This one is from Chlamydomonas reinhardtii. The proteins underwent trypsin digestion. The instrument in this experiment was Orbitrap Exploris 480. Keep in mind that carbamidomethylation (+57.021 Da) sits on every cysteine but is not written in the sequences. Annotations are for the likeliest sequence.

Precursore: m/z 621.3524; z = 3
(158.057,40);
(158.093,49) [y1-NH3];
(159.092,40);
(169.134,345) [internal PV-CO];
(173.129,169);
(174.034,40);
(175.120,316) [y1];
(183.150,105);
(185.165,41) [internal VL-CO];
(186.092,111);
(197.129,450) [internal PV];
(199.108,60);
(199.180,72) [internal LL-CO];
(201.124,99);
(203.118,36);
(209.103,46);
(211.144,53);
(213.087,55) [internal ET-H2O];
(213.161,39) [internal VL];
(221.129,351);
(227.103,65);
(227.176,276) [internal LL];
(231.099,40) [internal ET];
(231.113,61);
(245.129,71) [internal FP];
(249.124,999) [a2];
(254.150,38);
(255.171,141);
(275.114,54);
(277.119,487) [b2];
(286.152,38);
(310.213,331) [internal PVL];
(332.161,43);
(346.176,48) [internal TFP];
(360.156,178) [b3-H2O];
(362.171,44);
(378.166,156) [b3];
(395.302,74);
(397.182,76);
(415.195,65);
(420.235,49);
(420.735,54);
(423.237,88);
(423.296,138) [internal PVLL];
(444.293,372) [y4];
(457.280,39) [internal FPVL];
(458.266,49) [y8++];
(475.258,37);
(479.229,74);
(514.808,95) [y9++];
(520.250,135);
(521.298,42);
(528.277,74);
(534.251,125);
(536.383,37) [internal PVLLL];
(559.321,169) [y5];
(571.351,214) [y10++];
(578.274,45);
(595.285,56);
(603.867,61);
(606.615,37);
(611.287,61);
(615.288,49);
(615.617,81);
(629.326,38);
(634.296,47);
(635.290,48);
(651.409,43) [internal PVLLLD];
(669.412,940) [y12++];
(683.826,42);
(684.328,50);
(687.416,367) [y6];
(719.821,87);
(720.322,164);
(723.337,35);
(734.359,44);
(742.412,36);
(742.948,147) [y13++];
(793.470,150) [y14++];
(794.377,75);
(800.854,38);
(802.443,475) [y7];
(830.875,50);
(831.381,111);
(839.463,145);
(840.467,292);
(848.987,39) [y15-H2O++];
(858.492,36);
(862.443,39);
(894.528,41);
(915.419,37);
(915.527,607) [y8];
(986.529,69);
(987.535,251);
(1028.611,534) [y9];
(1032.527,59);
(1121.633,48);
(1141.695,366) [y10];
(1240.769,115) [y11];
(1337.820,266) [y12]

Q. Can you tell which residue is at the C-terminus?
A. Arginine, R.

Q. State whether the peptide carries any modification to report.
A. Modifications to report: none.

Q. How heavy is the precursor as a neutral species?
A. In daltons, 1861.035, from (m/z − 1.00728) × 3.

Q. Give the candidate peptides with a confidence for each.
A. FETFPVLLLDKDGIVR
P(correct): 99%